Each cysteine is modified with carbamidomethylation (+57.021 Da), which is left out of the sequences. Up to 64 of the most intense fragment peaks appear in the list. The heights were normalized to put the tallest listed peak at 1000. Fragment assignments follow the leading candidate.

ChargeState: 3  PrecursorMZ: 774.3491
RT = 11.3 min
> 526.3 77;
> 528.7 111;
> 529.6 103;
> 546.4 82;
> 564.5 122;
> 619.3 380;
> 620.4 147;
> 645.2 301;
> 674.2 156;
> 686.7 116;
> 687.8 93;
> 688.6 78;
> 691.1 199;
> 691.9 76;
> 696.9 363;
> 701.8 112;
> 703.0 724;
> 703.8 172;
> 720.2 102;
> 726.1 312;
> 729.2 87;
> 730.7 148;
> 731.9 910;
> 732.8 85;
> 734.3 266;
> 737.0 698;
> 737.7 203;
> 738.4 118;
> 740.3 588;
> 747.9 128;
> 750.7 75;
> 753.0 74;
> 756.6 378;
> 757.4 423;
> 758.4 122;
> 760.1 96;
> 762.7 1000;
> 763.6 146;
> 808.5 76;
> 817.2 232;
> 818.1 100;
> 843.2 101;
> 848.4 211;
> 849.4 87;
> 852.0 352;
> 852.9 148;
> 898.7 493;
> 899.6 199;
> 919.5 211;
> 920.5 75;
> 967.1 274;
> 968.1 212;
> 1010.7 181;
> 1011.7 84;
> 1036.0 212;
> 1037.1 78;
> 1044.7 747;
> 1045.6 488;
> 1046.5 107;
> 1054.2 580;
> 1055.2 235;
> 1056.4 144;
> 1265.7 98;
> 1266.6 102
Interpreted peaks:
m/z 619.3: y5
m/z 734.3: y6 +D
m/z 848.4: y7 +N
m/z 919.5: y8 +A
m/z 528.7: y9^2 +H
m/z 564.5: y10^2 +A
m/z 686.7: y12^2 +LM
m/z 817.2: y14^2 +CT
m/z 898.7: y15^2 +Y
m/z 967.1: y16^2 +H
m/z 645.2: y16^3
m/z 1010.7: y17^2 +S
m/z 674.2: y17^3
m/z 1054.2: y18^2 +S
m/z 703.0: y18^3
m/z 526.3: b5
m/z 1265.7: b11
m/z 701.8: b12^2 +H
m/z 737.7: b13^2 +A
m/z 852.0: b15^2 +ND
m/z 1044.7: b18^2 +NRD
m/z 696.9: b18^3
m/z 726.1: b19^3 +S
m/z 737.0: y13^2 or y19^3
m/z 620.4: y5+i
m/z 920.5: y8+i
Rank 1: LTSSHYCTLMAHANDNRDSK (almost certain, 99%)
Modified residues: only the fixed ones
Molecular formula: C94H149N31O34S2
Mass error: -3.0 ppm
Explained intensity: 50%
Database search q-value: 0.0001
Protein match: Pentacotripeptide-repeat region of PRORP domain-containing protein (Tb03.26J7.930, Q580I7)
Position in protein: 102-121
Taxon: Trypanosoma brucei
Residues whose order the peaks leave open: L1-T2, C7-T8, L9-M10, N16-D18

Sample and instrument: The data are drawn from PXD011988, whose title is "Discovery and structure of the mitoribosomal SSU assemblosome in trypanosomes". Sample: Trypanosoma brucei brucei TREU927. Sample details: strain: TREU927; material: affinity-purified mitoribosomal small subunit assembly intermediate. The digesting enzyme was trypsin. Data acquired on LTQ Orbitrap Elite. Fragments were measured at unit resolution, so match them within 0.5 m/z.